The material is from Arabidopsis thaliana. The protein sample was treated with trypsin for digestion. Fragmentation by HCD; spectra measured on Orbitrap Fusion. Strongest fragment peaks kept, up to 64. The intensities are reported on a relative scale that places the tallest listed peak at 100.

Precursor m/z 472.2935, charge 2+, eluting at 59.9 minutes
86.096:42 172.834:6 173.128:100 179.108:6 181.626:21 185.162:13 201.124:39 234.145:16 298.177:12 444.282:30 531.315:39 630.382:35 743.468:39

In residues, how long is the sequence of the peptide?
It contains 9 residues.

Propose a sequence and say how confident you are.
SLLVSPISK (0.99)

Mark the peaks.
- 86.10: imm. L/I
- 173.13: a2
- 201.12: b2
- 234.15: y2
- 298.18: internal-SPI
- 444.28: y4
- 531.32: y5
- 630.38: y6
- 743.47: y7

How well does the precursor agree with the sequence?
Against the calculated m/z of 472.2948, the error is -2.7 ppm.

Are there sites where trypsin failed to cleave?
No site was missed.

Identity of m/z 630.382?
The peak at m/z 630.382 is assigned to y6, which represents the last 6 residues (VSPISK), charge 1+.